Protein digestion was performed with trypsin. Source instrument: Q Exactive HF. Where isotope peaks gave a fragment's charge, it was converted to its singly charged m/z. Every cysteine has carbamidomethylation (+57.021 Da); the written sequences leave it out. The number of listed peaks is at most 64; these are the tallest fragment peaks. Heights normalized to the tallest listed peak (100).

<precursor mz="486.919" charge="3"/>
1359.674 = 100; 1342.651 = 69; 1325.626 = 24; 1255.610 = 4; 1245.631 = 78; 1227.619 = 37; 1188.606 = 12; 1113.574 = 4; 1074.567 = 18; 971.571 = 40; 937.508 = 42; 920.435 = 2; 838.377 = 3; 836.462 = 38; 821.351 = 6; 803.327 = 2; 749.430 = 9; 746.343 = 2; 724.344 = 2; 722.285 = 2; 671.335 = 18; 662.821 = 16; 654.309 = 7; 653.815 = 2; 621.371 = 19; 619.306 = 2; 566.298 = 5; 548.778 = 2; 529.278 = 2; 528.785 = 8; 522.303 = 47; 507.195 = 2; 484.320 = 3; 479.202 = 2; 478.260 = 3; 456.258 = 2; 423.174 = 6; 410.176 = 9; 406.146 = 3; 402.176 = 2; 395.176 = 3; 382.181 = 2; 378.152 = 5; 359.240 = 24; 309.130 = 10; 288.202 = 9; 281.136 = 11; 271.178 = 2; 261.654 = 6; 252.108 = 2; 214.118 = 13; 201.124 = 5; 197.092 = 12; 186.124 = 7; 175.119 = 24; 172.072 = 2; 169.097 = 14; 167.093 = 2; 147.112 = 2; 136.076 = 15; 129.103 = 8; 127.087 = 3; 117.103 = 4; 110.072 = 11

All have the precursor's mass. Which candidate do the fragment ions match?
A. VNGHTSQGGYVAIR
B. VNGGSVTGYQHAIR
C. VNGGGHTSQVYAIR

Option C: VNGGGHTSQVYAIR. Series b and y, matched ions: 10 for A, 8 for B and 16 for C.

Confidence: almost certain, 99%
Marked peaks: 175.119 [y1]; 288.202 [y2]; 359.240 [y3]; 522.303 [y4]; 261.654 [y4^2]; 621.371 [y5]; 749.430 [y6]; 836.462 [y7]; 937.508 [y8]; 1074.567 [y9]; 566.298 [y10^2]; 1188.606 [y11]; 1245.631 [y12]; 1359.674 [y13]; 214.118 [b2]; 838.377 [b9]; 271.178 [y2-NH3]; 528.785 [y9-H2O^2]; 529.278 [y9-NH3^2]; 1113.574 [y10-H2O]; 1227.619 [y12-H2O]; 1342.651 [y13-NH3]; 671.335 [y13-H2O^2]; 197.092 [b2-NH3]; 821.351 [b9-NH3]; 186.124 [a2]; 172.072 [NG internal]; 252.108 [GGH internal]; 309.130 [GGGH internal]; 110.072 [imm(H)]; 136.076 [imm(Y)]